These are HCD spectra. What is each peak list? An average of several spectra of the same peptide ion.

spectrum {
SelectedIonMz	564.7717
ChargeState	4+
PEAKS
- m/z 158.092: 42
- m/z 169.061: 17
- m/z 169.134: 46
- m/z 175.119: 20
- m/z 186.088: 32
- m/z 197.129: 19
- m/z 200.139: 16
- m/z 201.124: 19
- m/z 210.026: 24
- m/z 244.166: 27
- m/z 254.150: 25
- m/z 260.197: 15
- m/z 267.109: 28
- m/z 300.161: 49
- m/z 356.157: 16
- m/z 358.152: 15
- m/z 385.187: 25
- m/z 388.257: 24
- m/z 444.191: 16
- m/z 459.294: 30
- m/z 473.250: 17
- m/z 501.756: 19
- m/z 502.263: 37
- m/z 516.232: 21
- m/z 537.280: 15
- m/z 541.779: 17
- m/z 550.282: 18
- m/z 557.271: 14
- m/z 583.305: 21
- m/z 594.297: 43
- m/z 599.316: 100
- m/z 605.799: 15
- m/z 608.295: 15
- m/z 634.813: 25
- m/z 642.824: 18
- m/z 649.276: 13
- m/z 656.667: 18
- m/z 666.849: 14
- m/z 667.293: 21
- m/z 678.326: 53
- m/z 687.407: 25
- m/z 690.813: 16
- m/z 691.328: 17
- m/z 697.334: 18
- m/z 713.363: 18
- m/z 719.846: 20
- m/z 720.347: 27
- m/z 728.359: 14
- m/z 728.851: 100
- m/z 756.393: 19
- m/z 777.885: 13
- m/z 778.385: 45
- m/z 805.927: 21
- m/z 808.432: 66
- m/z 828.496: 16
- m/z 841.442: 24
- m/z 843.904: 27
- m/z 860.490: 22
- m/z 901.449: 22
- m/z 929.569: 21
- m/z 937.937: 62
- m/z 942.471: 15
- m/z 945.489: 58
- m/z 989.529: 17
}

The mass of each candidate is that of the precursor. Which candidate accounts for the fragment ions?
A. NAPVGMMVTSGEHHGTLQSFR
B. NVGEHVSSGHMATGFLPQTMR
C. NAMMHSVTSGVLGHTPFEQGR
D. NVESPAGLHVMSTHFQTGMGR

The answer is A. b and y ions matched: 13 for A, 1 for B, 2 for C and 1 for D.

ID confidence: confident
What each peak is:
- 728.851: y13 2+
- 808.432: y7
- 937.937: y17 2+
- 945.489: y8
- 678.326: y12 2+
- 778.385: y14 2+
- 158.092: a2
- 186.088: b2
- 720.347: y13-H2O 2+ M+1
- 843.904: y15 2+
- 385.187: PVGM internal
- 634.813: y11 2+
- 254.150: PVG internal
- 516.232: PVGMM internal
- 719.846: y13-H2O 2+
- 175.119: y1
- 473.250: y8 2+
- 541.779: y9 2+
- 169.061: b2-NH3
- 537.280: y4